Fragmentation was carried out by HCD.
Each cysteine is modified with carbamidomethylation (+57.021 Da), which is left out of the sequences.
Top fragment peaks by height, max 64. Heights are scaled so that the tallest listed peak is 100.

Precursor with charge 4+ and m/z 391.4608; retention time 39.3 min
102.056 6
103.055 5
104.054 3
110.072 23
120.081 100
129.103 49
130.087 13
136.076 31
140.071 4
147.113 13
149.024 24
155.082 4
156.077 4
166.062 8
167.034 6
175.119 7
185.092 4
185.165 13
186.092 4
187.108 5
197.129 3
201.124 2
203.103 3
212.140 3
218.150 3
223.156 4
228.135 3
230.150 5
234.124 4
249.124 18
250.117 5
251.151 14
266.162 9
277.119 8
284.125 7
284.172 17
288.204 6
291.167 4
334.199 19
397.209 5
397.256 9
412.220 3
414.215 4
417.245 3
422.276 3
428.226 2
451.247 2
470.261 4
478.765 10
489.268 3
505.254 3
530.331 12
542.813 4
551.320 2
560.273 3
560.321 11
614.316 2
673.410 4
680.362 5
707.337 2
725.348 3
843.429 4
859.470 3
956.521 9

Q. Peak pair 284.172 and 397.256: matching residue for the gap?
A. For a gap of 113.084, the match is leucine or isoleucine (L/I), with residue mass 113.084.

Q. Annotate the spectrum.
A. imm F at 120.081 | y(1)-H2O at 129.103 | imm Y at 136.076 | imm H at 110.072 | a(2) at 249.124 | y(2) at 284.172 | int(IH) at 251.151 | y(1) at 147.113 | y(1)-NH3 at 130.087 | y(4) at 560.321 | y(8) 2+ at 478.765 | y(2)-H2O at 266.162 | y(3) at 397.256 | y(8) at 956.521 | b(2) at 277.119 | int(PGE) at 284.125 | imm E at 102.056 | int(TK) at 230.150 | int(PGEL) at 397.209 | y(9) 2+ at 542.813 | int(IH-CO) at 223.156 | int(YIH) at 414.215 | int(PG) at 155.082 | int(TT-H2O) at 185.092 | y(5) at 673.410 | y(7) at 859.470 | int(TK-H2O) at 212.140 | int(PGELY) at 560.273 | int(KPGE) at 412.220 | int(TT) at 203.103

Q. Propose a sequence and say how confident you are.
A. FETTKPGELYIHK - almost certain

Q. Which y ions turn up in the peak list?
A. y1, y2, y3, y4, y5, y7, y8 and y9.

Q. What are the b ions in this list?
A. b2.